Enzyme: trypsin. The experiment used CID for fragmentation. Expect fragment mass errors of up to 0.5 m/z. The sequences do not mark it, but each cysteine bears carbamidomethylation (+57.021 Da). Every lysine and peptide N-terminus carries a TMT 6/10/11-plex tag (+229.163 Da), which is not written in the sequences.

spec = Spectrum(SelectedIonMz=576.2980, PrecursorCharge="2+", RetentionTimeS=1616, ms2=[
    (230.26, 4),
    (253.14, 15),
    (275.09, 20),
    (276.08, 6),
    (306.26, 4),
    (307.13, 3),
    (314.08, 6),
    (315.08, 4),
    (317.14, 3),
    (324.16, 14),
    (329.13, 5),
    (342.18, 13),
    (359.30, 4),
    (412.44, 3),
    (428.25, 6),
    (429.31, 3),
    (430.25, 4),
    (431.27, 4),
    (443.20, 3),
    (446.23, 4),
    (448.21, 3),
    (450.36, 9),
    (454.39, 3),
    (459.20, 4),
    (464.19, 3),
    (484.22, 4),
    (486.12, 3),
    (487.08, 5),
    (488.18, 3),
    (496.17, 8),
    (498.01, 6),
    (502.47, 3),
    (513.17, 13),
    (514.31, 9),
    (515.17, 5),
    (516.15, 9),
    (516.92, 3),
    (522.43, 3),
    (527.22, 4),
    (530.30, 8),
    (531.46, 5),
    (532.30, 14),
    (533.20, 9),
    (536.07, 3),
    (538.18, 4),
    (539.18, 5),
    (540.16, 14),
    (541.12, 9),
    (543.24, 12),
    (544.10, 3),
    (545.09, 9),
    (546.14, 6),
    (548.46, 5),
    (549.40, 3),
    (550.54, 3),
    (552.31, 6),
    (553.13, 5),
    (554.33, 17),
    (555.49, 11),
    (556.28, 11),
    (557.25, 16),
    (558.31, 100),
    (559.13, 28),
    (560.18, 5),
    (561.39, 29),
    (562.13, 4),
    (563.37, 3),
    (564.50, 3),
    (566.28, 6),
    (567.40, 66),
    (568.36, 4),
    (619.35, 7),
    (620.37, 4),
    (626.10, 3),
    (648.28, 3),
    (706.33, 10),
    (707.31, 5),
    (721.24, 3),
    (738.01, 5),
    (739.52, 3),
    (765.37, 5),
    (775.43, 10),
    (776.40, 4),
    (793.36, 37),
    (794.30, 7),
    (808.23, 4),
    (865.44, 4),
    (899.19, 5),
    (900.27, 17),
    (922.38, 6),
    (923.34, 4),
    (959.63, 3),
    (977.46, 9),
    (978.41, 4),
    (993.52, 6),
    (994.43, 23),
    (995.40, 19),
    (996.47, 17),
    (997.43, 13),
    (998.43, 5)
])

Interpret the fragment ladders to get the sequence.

The precursor has m/z 576.2980 and charge 2+, which gives a neutral mass of 1150.581 Da.

y ions: C-terminus first, starting mass water plus a proton (19.018):
y? 359.30: +340.28 = a gap, not read here
y? 446.23: +86.93 = S
y? 721.24: +275.01 = a gap that could be C(+57.02) + D, or F + Q, or M(+15.99) + Q
y? 865.44: +144.20 = a gap that could be G + S
Whole peptide (MH+) minus the last y ion: 286.15 = G with the terminal +229.16

b series (read from the N-terminus; start 1.007, a proton):
b? 532.30: +531.29 = a gap, not read here
b? 619.35: +87.05 = S
b? 706.33: +86.98 = S
b? 793.36: +87.03 = S
b? 977.46: +184.10 = a gap that could be A + L/I, or P + S
Delta (MH+ - H2O - last b): 156.12 = R

The complement of y 721.24 lies 100.94 from b 532.30: T

So far the sequence reads G(144.20 Da)TSSS(184.10 Da)R, with masses in place of the unread parts.

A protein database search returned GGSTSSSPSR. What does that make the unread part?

144.20 = GS (calculated 144.053)
184.10 = PS (calculated 184.085)
Whole peptide: calculated 1150.578 Da, measured 1150.581.

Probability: 99%
Ion assignments: y3 at 359.30, y4 at 446.23, y7 at 721.24, y9 at 865.44, b4 at 532.30, b5 at 619.35, b6 at 706.33, b7 at 793.36, b9 at 977.46, y3-NH3 at 342.18, y4-H2O at 428.25, y5-NH3 at 516.15, b7-H2O at 775.43, p-H2O(2+) at 567.40, b6 13C at 707.31, b7-H2O 13C at 776.40, b7 13C at 794.30, b9 13C at 978.41